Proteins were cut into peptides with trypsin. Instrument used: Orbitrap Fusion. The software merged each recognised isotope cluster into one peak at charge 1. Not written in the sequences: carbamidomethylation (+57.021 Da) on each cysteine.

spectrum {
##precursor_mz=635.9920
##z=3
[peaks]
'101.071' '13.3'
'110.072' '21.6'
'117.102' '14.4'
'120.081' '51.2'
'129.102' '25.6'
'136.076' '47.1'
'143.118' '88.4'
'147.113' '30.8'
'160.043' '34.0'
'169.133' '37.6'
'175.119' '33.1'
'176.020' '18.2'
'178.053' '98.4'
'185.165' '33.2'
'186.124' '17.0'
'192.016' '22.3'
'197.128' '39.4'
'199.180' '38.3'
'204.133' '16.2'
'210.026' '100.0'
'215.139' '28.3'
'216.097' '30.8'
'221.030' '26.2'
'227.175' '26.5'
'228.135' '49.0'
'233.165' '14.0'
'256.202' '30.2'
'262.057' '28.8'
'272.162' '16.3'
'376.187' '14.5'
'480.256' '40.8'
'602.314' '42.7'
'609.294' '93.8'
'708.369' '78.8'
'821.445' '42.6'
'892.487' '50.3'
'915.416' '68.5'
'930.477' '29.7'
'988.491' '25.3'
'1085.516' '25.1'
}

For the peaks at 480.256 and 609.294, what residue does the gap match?
Between the peaks lies a gap of 129.038, matching glutamate (E), for which the residue mass is 129.043.

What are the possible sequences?
LTGRDDEQVALVEAYAR, probability 0.99

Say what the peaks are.
175.119  y1
480.256  y4
609.294  y5
708.369  y6
821.445  y7
892.487  y8
215.139  b2
272.162  b3
915.416  b8
1085.516  b10
197.128  b2-H2O
101.071  Q immonium
136.076  Y immonium

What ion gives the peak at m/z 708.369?
What appears at m/z 708.369 is y6, namely the last 6 residues (VEAYAR), charge 1+.